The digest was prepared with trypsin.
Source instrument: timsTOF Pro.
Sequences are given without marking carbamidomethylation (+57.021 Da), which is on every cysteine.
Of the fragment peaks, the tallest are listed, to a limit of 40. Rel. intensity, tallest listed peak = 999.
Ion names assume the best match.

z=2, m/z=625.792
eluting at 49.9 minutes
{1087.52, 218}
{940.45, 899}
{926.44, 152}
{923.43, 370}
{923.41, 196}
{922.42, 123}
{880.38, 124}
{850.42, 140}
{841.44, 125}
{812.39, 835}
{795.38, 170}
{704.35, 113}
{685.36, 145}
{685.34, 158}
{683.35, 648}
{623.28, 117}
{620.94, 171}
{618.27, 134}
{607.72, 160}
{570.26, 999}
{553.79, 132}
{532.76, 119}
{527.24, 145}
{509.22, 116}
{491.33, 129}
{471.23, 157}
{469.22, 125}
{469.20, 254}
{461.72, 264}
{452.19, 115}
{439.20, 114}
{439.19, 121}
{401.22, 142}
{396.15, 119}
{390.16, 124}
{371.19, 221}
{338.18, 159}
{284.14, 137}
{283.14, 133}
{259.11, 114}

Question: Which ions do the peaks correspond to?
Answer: y2 338.18; y3 469.22; y4 570.26; y5 683.35; y6 812.39; y7 940.45; y8 1087.52; b3 439.19; y3-NH3 452.19; y6-NH3 795.38; y7-H2O 922.42; y7-NH3 923.43; y7-H2O^2 461.72; a2 283.14; internal QEL 371.19; internal TMY 396.15

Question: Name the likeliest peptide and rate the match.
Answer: YFQELTMYR, 99%

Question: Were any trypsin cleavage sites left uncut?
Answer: No.

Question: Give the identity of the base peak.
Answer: The peak at m/z 570.26 is assigned to y4, which represents the last 4 residues (TMYR), charge 1+.

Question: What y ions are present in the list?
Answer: y2, y3, y4, y5, y6, y7 and y8.

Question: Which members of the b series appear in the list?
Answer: b3.